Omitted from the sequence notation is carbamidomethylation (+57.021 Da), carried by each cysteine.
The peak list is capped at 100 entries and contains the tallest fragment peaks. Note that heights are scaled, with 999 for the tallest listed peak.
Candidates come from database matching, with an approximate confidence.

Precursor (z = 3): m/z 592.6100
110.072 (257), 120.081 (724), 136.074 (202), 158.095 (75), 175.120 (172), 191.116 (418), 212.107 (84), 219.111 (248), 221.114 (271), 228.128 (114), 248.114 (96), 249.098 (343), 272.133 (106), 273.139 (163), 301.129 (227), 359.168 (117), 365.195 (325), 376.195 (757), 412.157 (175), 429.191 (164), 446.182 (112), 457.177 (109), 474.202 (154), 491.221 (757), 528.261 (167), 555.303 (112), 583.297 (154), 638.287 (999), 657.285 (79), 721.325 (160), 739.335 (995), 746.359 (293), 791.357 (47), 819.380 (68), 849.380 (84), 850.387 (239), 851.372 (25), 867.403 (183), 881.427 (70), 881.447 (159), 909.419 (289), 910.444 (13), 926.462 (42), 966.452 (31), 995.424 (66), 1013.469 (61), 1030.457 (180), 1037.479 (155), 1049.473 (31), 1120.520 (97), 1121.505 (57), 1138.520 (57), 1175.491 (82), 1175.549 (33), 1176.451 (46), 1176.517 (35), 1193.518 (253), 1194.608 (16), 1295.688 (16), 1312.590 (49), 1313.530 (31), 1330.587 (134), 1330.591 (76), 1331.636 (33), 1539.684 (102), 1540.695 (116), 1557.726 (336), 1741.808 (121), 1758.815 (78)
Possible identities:
* AFVQHYYQTFDSNR 0.99
PTMs: none
Precursor error: +1.0 ppm
Measured neutral mass: 1774.808 Da
Annotated peaks: y5 at 638.287 | y6 at 739.335 | y3 at 376.195 | y4 at 491.221 | Imm-F at 120.081 | a2 at 191.116 | y12 at 1557.726 | int VQH at 365.195 | b6 at 746.359 | b7 at 909.419 | Imm-H at 110.072 | y9 at 1193.518 | b2 at 219.111 | int HY at 301.129 | Imm-Y at 136.074 | y7 at 867.403 | y8 at 1030.457 | y1 at 175.120 | y6-H2O at 721.325 | b8 at 1037.479 | b5 at 583.297 | y4-NH3 at 474.202 | y10 at 1330.587 | y3-NH3 at 359.168 | y12-NH3 at 1540.695 | a5 at 555.303 | y2-NH3 at 272.133 | y12-H2O at 1539.684 | b9-H2O at 1120.520 | y7-H2O at 849.380 | y9-H2O at 1175.491 | y10-NH3(2+) at 657.285 | y1-NH3 at 158.095 | a7 at 881.427 | b9 at 1138.520 | b9-NH3 at 1121.505 | y10-H2O at 1312.590 | y9-NH3 at 1176.517 | y10-NH3 at 1313.530

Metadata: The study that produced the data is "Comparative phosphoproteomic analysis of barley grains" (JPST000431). Sample details: organism: Hordeum vulgare; material: seed embryo; extract: phosphopeptide enrichment (HAMMOC). The protein sample was treated with trypsin for digestion. Instrument: TripleTOF 5600.